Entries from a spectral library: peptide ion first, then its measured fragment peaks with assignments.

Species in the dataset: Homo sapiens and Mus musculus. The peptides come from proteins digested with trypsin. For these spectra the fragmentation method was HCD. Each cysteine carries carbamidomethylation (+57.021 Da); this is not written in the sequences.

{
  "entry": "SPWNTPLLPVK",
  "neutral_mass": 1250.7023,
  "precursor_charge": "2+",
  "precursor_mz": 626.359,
  "mz_values": [110.072, 120.081, 125.071, 129.102, 130.065, 130.086, 136.076, 143.118, 147.113, 157.097, 159.092, 169.133, 173.129, 175.119, 183.149, 185.092, 185.165, 197.128, 201.123, 207.113, 211.144, 213.160, 215.139, 216.098, 217.133, 224.103, 233.092, 245.129, 246.182, 256.144, 258.145, 261.087, 278.113, 284.103, 284.139, 284.195, 290.186, 315.166, 324.228, 343.234, 371.163, 398.179, 407.154, 428.249, 456.318, 481.213, 499.225, 500.356, 518.274, 541.334, 642.383, 666.454, 703.352, 730.446, 767.512, 805.440, 843.526, 881.546, 968.509, 972.571, 973.574, 1009.556, 1039.547, 1067.625],
  "intensity_values": [92, 388, 108, 371, 85, 266, 967, 199, 495, 548, 840, 210, 154, 153, 77, 296, 665, 211, 95, 74, 150, 350, 101, 87, 224, 75, 117, 130, 105, 174, 84, 82, 185, 87, 240, 89, 86, 120, 102, 999, 100, 110, 74, 196, 140, 74, 89, 80, 90, 104, 154, 342, 112, 178, 127, 127, 89, 225, 75, 83, 92, 74, 136, 135],
  "annotation": ["", "", "", "y1-H2O", "", "y1-NH3", "", "", "y1", "a2", "immonium W", "", "", "", "", "b2", "", "", "", "", "", "", "", "", "", "", "", "", "y2", "", "", "", "", "", "", "", "", "", "int PLL", "y3", "", "int PWN", "", "", "y4", "", "", "", "", "", "", "y6", "", "", "", "", "", "y8", "", "", "", "", "", "y9"]
}
Confidence in the match: near certain, 99%